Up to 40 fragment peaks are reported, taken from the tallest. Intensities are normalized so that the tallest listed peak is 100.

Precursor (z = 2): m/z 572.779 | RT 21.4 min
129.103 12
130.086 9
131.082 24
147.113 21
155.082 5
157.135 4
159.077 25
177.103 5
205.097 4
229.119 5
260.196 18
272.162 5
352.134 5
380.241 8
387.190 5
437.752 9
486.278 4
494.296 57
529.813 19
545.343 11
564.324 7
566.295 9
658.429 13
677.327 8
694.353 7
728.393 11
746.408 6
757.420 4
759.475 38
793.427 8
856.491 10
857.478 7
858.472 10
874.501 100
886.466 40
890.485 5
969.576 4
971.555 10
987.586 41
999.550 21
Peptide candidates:
1. GFM[Oxidation]VQGGGFTK (confidence 0.90)
Elemental formula: C51H77N13O15S
Monoisotopic mass: 1143.5383 Da
Intensity explained: 14%
Backbone bonds with an ion: 5 of 10
Observed mass: 1143.543 Da
What each peak is:
ion	m/z
y1	147.11
y6	566.30
y7	694.35
y8	793.43
b2	205.10
b3	352.13
y1-H2O	129.10
y1-NH3	130.09
y7-NH3	677.33
a2	177.10
Probably co-isolated: SAIDTIREIK (2+), giving b2 159.08, y2 260.20, b3 272.16, b4 387.19, y4 545.34, y5 658.43, b7 757.42, y6 759.48, y7 874.50, b8 886.47, y8 987.59, b9 999.55

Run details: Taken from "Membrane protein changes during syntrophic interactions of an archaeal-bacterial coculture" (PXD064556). Species in the dataset: Nitratidesulfovibrio vulgaris str. Hildenborough and Methanococcus maripaludis S2. Sample details: treatment: monoculture; material: whole cells; medium: CCMA medium, anaerobic, 37 °C; time: stationary phase. For digestion, trypsin was used. Fragmentation: HCD; instrument: Orbitrap Exploris 480.